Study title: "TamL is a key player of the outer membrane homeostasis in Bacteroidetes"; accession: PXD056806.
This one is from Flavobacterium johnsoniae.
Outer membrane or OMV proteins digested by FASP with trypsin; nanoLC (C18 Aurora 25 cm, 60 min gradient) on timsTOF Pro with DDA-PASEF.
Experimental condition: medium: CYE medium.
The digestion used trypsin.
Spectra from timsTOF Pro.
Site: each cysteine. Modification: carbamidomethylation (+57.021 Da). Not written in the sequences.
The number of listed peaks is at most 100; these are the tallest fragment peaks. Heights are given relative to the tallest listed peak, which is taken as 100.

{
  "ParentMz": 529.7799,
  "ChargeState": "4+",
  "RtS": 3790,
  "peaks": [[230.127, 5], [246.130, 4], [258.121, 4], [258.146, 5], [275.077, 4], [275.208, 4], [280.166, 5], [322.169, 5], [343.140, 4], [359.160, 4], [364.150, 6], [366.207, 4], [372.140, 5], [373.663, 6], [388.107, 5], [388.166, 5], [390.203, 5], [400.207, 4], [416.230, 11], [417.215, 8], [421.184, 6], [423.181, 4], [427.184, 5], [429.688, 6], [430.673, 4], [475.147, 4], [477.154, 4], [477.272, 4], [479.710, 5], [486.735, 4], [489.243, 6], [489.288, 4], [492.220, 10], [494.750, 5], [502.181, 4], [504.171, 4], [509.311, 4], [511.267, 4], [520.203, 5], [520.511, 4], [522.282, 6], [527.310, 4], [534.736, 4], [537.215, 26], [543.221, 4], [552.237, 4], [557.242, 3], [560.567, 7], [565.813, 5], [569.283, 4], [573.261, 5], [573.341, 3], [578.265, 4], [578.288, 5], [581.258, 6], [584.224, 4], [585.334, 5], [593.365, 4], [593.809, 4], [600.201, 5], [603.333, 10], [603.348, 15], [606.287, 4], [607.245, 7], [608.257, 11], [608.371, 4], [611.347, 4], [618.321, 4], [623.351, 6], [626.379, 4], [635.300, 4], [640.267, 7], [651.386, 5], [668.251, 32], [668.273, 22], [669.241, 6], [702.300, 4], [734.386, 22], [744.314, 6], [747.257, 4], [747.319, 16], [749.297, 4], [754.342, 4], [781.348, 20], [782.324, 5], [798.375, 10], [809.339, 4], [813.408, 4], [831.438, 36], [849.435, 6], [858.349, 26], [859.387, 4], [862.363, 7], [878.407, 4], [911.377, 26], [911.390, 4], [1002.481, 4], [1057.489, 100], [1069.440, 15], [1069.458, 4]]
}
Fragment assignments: y7 = 831.44 | y6 = 734.39 | b6 = 747.32 | y5 = 603.35 | y7++ = 416.23 | b7-NH3++ = 429.69 | y4-NH3++ = 258.15 | b8++ = 494.75 | y5-H2O = 585.33 | b3 = 388.17 | y2 = 275.21 | b2 = 275.08 | b10++ = 593.81 | b4-NH3 = 502.18
Peptide: CNLMLDKIPTVPMAQEKK
Reliability: 99%
PTMs: only the fixed ones
Monoisotopic mass: 2115.0890 Da
Precursor error: +0.7 ppm
Protein's organism: Flavobacterium johnsoniae
Observed mass: 2115.090 Da
Order not fixed by the main ion series: C1-N2, M4-D6, K7-I8, P9-T10, A14-E16